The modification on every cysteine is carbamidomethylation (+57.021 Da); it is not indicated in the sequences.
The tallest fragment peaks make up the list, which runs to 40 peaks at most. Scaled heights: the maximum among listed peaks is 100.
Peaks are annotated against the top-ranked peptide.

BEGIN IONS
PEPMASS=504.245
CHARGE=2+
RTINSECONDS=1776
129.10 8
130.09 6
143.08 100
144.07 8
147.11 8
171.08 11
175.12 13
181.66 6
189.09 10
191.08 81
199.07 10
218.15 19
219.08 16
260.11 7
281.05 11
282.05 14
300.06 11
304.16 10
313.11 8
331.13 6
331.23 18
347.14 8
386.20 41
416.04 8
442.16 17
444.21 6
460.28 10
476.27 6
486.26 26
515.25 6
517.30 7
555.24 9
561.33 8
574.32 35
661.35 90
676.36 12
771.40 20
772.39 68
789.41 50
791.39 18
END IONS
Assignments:
147.11: y1 +K
218.15: y2 +A
331.23: y3 +L
460.28: y4 +E
517.30: y5 +G
574.32: y6 +G
661.35: y7 +S
789.41: y8 +Q
219.08: b2 +SM
347.14: b3 +Q
129.10: y1-H2O
130.09: y1-NH3
771.40: y8-H2O
772.39: y8-NH3
386.20: y8-H2O++
191.08: a2
260.11: MQ internal
331.13: SGGE internal
Best candidate: SMQSGGELAK
Reliability: 99%
Formula: C40H70N12O16S; Calculated mass: 1006.4753 Da; Matched intensity: 60%; Bonds covered: 8 of 9; Residues the ladder does not order: S1-M2

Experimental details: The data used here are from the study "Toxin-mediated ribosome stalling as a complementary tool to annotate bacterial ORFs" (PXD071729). Sample species: Mycobacterium tuberculosis H37Rv. Protein digestion was performed with trypsin. Acquisition was done on Orbitrap Eclipse.